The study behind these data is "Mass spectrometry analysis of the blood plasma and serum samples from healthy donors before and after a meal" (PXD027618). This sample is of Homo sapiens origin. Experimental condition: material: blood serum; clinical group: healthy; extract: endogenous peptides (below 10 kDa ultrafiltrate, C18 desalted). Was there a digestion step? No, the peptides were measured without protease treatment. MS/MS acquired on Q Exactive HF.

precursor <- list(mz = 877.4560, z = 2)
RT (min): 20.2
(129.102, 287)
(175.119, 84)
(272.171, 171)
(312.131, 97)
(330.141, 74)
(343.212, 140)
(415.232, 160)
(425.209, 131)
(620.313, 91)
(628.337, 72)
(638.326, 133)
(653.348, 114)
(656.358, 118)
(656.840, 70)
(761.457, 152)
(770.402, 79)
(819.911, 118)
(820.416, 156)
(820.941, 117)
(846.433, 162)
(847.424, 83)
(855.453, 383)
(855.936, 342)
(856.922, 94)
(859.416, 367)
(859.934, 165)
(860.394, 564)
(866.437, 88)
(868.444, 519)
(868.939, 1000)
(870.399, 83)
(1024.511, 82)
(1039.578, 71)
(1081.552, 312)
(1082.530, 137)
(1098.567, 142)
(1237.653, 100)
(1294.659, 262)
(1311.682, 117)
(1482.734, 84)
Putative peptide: GGTGGIGGVGGTGGVGNRAPR, 0.90
Modified residues: none
Theoretical neutral mass: 1752.8979 Da
Precursor error: -0.3 ppm
Matched intensity: 49%
Backbone bonds with an ion: 6 of 20
Protein match: Multimerin-1 (MMRN1, Q13201)
Precursor neutral mass: 1752.897 Da
Order not fixed by the main ion series: G1-G5, G7-V9, G10-R18
Assigned peaks:
175.119 y1
272.171 y2
343.212 y3
1098.567 y12
1311.682 y15
656.358 y15++
330.141 b5
1482.734 b19
653.348 y6-NH3
1024.511 y11-NH3
1081.552 y12-NH3
1237.653 y14-NH3
1294.659 y15-NH3
312.131 b5-H2O
425.209 b6-H2O
638.326 b9-H2O
868.444 precursor-H2O++
868.939 precursor-NH3++